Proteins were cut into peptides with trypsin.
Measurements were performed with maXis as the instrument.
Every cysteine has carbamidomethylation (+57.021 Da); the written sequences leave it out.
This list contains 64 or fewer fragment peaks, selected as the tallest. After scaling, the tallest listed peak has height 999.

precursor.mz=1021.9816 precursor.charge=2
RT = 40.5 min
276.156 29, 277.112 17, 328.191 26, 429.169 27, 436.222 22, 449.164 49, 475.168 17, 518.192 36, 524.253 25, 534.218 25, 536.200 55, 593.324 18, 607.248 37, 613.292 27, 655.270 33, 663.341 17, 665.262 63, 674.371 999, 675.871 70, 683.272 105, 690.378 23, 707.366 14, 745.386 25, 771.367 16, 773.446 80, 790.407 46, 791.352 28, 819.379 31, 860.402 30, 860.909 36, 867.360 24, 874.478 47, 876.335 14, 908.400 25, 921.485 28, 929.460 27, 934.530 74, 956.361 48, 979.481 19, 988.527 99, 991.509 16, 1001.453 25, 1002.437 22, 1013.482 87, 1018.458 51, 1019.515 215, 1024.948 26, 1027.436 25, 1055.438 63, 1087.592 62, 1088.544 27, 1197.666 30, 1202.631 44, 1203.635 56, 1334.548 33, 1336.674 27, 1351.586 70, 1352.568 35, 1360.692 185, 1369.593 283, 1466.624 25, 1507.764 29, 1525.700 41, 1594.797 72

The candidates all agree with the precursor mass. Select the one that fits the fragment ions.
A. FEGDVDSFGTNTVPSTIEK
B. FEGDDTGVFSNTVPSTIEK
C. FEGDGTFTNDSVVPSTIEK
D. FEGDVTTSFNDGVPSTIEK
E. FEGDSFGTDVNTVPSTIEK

FEGDSFGTDVNTVPSTIEK, listed as E. b and y ions matched: 10 for A, 10 for B, 8 for C, 7 for D and 17 for E.

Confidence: very high, 99%
What each peak is:
| m/z | ion |
|---|---|
| 276.16 | y2 |
| 674.37 | y6 |
| 773.45 | y7 |
| 874.48 | y8 |
| 988.53 | y9 |
| 1087.59 | y10 |
| 1202.63 | y11 |
| 1360.69 | y13 |
| 1507.76 | y14 |
| 1594.80 | y15 |
| 449.16 | b4 |
| 536.20 | b5 |
| 683.27 | b6 |
| 956.36 | b9 |
| 1055.44 | b10 |
| 1369.59 | b13 |
| 1466.62 | b14 |
| 745.39 | y14-18^2 |
| 518.19 | b5-18 |
| 665.26 | b6-18 |
| 1351.59 | b13-18 |
| 1352.57 | b13-17 |
| 655.27 | a6 |
| 1027.44 | a10 |
| 1013.48 | precursor-17^2 |
| 1203.64 | y11 isotope |